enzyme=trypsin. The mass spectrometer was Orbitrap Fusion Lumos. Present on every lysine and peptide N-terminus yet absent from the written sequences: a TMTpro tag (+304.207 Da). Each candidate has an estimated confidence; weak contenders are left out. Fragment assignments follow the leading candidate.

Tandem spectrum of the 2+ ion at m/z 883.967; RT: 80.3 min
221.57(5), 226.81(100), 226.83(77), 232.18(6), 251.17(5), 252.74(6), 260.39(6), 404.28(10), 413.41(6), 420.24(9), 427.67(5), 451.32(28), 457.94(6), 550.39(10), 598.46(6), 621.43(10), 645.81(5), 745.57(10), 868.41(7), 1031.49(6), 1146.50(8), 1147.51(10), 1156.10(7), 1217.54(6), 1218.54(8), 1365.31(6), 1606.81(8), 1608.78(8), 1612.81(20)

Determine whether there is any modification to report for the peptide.
Nope.

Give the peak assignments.
y1	451.32
y2	550.39
y3	621.43
b1	420.24
b4	868.41
b5	1031.49
b6	1146.50
b7	1217.54
b6 M+1	1147.51
b7 M+1	1218.54

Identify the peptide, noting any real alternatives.
DWFDYDAVK (confidence 99%)

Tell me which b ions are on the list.
b1, b4, b5, b6 and b7.

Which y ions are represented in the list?
y1, y2 and y3.